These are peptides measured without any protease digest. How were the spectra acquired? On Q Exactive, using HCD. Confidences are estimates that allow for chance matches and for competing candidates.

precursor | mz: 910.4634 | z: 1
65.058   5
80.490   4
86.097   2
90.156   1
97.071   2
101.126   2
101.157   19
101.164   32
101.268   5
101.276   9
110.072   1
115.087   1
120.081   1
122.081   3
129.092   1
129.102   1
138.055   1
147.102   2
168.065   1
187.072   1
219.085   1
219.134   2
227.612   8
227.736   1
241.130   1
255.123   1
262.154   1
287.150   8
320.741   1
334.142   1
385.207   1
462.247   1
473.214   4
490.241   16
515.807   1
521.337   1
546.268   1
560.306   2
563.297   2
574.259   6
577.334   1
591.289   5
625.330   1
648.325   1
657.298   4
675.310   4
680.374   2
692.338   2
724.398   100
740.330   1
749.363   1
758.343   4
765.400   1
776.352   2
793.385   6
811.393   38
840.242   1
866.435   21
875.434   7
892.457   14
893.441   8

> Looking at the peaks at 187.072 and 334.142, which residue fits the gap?
Peak-to-peak difference 147.070; matches phenylalanine (F), residue mass 147.068.

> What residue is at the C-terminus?
Valine [V].

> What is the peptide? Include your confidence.
GEFRTTTV
Assignment confidence: confident

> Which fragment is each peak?
imm(F)	120.081
b2	187.072
y2	219.134
b3	334.142
a4	462.247
b4-NH3	473.214
b4	490.241
y5-NH3	560.306
a5	563.297
b5-NH3	574.259
y5	577.334
b5	591.289
b6-NH3	675.310
b6	692.338
y6	724.398
b7-NH3	776.352
b7	793.385
parent-H2O	892.457
parent-NH3	893.441